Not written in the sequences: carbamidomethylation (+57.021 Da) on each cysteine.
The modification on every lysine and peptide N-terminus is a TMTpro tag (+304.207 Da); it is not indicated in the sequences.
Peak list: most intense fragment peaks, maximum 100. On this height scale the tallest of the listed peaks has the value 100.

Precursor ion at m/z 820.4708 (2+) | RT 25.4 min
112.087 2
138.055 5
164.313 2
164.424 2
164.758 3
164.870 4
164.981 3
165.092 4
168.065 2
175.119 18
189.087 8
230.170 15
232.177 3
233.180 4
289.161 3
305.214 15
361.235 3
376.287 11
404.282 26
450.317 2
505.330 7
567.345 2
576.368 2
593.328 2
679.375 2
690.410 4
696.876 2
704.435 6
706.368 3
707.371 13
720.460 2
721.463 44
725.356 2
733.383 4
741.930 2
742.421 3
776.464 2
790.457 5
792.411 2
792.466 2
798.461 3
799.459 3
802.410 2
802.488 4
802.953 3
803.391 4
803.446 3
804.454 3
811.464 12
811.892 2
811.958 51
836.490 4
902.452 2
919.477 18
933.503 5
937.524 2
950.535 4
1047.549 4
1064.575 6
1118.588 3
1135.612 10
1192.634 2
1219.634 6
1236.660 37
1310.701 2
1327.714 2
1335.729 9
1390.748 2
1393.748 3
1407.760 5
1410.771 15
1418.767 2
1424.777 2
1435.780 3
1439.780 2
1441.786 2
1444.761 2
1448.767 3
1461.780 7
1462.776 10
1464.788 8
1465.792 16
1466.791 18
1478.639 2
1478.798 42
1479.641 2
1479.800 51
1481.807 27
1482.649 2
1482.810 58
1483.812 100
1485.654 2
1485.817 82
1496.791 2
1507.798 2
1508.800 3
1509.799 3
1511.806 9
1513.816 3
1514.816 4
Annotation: 112.087: imm. R-NH3; 175.119: y1; 289.161: y2; 305.214: intact tag; 376.287: a1; 404.282: b1; 505.330: b2; 576.368: b3; 690.410: b4; 704.435: y3-NH3; 721.463: y3; 804.454: b5; 811.464: p-H2O^2; 811.958: p-NH3^2; 836.490: y4; 902.452: b6-NH3; 919.477: b6; 933.503: y5-NH3; 950.535: y5; 1047.549: y6-NH3; 1064.575: y6; 1118.588: y7-NH3; 1135.612: y7; 1219.634: y8-NH3; 1236.660: y8
Potential peptides:
1. VTANNDKNR | 99%
Mods: only the fixed ones; Calculated monoisotopic mass: 1638.9299 Da; Intensity explained: 32%; Cleavages seen: 8 of 8; Protein match: Filamin-A (FLNA, P21333); Measured neutral mass: 1638.927 Da

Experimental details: Sample origin: Homo sapiens. The protein sample was treated with trypsin for digestion. Data were collected with HCD fragmentation on Orbitrap Exploris 480.